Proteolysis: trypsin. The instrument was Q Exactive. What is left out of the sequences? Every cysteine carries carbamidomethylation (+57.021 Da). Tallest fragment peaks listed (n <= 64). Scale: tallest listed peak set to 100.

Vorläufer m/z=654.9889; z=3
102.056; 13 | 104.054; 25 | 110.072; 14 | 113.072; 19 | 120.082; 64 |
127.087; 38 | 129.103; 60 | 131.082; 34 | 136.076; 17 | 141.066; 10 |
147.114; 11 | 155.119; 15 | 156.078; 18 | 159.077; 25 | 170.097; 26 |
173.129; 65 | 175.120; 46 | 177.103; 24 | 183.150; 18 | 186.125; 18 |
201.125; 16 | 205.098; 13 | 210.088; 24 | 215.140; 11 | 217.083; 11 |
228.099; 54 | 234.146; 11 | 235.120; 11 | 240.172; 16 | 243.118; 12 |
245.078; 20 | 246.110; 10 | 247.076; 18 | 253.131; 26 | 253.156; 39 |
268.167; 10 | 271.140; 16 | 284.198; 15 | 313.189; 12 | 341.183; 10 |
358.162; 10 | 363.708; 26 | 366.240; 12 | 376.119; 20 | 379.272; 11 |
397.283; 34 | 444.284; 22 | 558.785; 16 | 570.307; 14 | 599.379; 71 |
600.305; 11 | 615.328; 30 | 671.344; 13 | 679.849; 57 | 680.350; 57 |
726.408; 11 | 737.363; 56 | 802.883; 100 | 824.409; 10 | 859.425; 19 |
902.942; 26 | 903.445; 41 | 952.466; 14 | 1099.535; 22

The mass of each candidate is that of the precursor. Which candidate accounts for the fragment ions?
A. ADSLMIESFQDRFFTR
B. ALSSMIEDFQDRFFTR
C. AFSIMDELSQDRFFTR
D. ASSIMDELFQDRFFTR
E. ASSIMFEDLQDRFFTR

ASSIMDELFQDRFFTR, candidate D. Number of matched b and y ions: 5 for A, 7 for B, 4 for C, 13 for D and 10 for E.

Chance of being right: 99%
Ions assigned: 175.12 [y1], 570.31 [y4], 726.41 [y5], 363.71 [y5(2+)], 558.79 [y8(2+)], 615.33 [y9(2+)], 679.85 [y10(2+)], 737.36 [y11(2+)], 802.88 [y12(2+)], 859.43 [y13(2+)], 902.94 [y14(2+)], 159.08 [b2], 246.11 [b3], 824.41 [y6-NH3], 952.47 [y7-NH3], 1099.54 [y8-NH3], 141.07 [b2-H2O], 228.10 [b3-H2O], 341.18 [b4-H2O], 131.08 [a2], 173.13 [internal SI-CO], 201.13 [internal SI], 217.08 [internal DE-CO], 245.08 [internal DE], 247.08 [internal MD], 358.16 [internal DEL], 376.12 [internal MDE], 102.06 [imm(E)], 104.05 [imm(M)], 120.08 [imm(F)], 680.35 [y10(2+) M+1], 903.45 [y14(2+) M+1]